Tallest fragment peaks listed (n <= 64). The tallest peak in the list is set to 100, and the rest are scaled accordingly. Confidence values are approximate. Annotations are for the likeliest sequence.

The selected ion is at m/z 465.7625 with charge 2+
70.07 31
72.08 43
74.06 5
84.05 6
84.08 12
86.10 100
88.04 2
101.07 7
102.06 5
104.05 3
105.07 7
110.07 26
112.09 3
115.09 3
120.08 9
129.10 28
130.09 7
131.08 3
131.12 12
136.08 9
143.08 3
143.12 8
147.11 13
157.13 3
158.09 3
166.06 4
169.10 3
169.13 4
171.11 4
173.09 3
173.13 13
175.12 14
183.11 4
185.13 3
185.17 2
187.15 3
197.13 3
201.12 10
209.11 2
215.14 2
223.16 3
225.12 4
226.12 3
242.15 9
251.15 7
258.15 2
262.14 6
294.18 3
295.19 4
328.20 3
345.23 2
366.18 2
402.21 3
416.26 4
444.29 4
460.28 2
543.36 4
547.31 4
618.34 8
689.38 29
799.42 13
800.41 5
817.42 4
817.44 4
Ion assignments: 84.05 [imm Q-NH3] | 86.10 [imm L/I] | 101.07 [imm Q] | 104.05 [imm M] | 112.09 [imm R-NH3] | 158.09 [y(1)-NH3] | 175.12 [y(1)] | 225.12 [b(2)-NH3] | 242.15 [b(2)] | 328.20 [y(3)-NH3] | 345.23 [y(3)] | 416.26 [y(4)] | 547.31 [y(5)] | 618.34 [y(6)] | 689.38 [y(7)] | 800.41 [y(8)-NH3] | 817.44 [y(8)]
Rank 1: IQAAMALGR (almost certain)
Mods: none
Monoisotopic mass: 929.5117 Da
Precursor error: -1.3 ppm
Explained intensity: 37%
Protein: OtcR (otcR, A0A0C5CMX1)
Residues: 170-178
Taxon: Streptomyces rimosus
Stretches of unproven order: L7-G8

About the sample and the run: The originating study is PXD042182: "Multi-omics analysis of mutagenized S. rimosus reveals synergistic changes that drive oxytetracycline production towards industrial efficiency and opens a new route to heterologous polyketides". The sample is from Streptomyces rimosus subsp. rimosus. The peptides come from proteins digested with trypsin. Instrument | Q Exactive HF. Fragments with a clear isotope pattern were recalculated as singly charged ions.